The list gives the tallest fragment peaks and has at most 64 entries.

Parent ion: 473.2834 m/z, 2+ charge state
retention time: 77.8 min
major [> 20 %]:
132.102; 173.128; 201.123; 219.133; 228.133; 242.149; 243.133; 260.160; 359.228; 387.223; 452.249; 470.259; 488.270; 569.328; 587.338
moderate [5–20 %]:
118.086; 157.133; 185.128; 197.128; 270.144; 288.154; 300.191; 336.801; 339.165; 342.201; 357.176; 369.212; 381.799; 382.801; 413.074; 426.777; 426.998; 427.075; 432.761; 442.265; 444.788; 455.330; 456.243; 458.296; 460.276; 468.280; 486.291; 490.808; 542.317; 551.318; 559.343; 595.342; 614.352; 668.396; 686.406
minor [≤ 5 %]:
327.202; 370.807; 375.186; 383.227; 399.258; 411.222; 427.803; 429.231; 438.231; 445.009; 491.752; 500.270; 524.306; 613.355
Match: SLSSLVVQL (99%)
Mods: none | Chemical formula: C42H76N10O14 | Error: -2.1 ppm | Explained intensity: 67% | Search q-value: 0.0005 | From protein: SWI/SNF complex subunit SMARCC2 (SMARCC2, Q8TAQ2) | Protein positions: 48-56 | Neutral mass: 944.552 Da
Fragment matches:
132.102,y1+
173.128,a2+
201.123,b2+
228.133,internal VQ
242.149,y2-H2O+
243.133,y2-NH3+
260.160,y2+
270.144,b3-H2O+
288.154,b3+
300.191,internal SLV
327.202,internal VVQ
342.201,y3-NH3+
357.176,b4-H2O+
359.228,y3+
375.186,b4+
387.223,internal SSLV
399.258,internal SLVV
458.296,y4+
460.276,a5+
470.259,b5-H2O+
488.270,b5+
559.343,a6+
569.328,b6-H2O+
587.338,b6+
668.396,b7-H2O+
686.406,b7+

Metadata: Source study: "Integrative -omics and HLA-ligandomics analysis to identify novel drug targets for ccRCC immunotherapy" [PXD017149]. The origin of the sample is Homo sapiens. Conditions of this sample: material: tumor tissue; clinical group: clear cell renal cell carcinoma; extract: HLA class I peptides (W6/32 immunoprecipitation). Enzyme: none (no digestion step). The measurements used LTQ Orbitrap as the mass spectrometer and HCD for fragmentation.